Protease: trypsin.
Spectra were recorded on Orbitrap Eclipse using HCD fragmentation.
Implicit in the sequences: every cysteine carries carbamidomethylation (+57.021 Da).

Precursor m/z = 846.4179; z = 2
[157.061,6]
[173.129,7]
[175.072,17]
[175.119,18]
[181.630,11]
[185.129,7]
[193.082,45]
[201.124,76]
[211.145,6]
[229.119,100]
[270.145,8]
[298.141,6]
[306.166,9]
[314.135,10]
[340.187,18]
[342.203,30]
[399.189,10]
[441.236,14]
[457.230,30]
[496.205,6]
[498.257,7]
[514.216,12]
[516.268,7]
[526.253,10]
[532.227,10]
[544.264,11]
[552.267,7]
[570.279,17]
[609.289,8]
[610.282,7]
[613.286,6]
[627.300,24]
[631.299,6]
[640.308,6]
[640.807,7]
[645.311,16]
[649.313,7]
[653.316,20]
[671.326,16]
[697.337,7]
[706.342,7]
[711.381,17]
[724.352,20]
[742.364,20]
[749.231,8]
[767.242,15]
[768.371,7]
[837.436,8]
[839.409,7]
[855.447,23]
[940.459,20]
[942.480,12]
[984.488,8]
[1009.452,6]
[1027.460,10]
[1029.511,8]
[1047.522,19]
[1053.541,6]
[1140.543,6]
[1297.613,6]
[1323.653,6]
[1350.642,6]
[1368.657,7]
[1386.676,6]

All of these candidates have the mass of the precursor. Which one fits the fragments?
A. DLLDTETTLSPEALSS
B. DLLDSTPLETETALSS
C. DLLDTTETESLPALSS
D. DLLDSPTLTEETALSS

B. Matched ions (b and y): 7 for A, 13 for B, 7 for C and 10 for D.

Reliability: 0.99
Peak labels: 175.072 y2-H2O, 185.129 internal-AL, 193.082 y2, 201.124 a2, 211.145 internal-PL, 229.119 b2, 306.166 y3, 340.187 internal-PLE, 342.203 b3, 441.236 internal-TPLE, 457.230 b4, 516.268 a5, 526.253 b5-H2O, 544.264 b5, 570.279 internal-PLETE, 627.300 b6-H2O, 645.311 b6, 671.326 internal-PLETET, 724.352 b7-H2O, 742.364 b7, 837.436 b8-H2O, 855.447 b8, 984.488 b9, 1029.511 y10-H2O, 1047.522 y10, 1297.613 b12-H2O, 1350.642 y13, 1368.657 b13-H2O, 1386.676 b13
Probably co-isolated: ERQPTVPESLADYITAAYVEMR [z=3] - 175.119 y1, 697.337 y5, 711.381 b6, 768.371 y6, 839.409 y7, 940.459 y8, 1053.541 y9, 1323.653 b12